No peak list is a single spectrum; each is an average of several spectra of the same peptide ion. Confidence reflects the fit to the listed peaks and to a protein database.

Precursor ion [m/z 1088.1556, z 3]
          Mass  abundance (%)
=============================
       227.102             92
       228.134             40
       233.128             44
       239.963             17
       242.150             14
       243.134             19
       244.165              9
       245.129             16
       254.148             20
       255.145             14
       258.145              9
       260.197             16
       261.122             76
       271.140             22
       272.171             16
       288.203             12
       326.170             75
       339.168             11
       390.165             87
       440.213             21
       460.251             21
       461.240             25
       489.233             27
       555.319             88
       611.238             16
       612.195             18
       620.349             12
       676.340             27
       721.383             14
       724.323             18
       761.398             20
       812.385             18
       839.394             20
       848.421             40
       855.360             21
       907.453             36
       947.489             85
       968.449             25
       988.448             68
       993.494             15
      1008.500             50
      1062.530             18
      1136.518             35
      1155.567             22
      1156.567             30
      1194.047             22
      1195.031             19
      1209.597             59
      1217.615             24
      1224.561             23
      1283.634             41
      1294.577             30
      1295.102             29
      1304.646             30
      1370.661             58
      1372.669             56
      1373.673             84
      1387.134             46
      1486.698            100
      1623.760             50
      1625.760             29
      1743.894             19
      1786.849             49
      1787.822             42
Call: YPEVN(+0.98)ASIDGDDVVYHN(+0.98)YFDVSMAVSTPR
Confidence in the match: 99%
Formula: C144H208N34O51S
Matched intensity: 38%
Cleavages seen: 14 of 28
From protein: Dihydrolipoyllysine-residue succinyltransferase component of 2-oxoglutarate dehydrogenase complex (sucB, P0AFG6)
Location: 249-277
Species: Escherichia coli
Residues whose order the peaks leave open: Y1-P2, N5-A6, S7-D12, Y15-N17, M23-V25, S26-T27, P28-R29
Matched peaks: a2 (233.128); y2-NH3 (255.145); AVS internal (258.145); b2 (261.122); y2 (272.171); PEV internal (326.170); b3 (390.165); y4 (460.251); a4 (461.240); b4 (489.233); y7 (761.398); y8 (848.421); y9 (947.489); y17^2+ (993.494); y10 (1062.530); y11 (1209.597); y23^2+ (1294.577); y12 (1372.669); y12 iso1 (1373.673); y15 (1787.822)

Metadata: The sample was sourced from Escherichia coli. How were the ions fragmented? By HCD.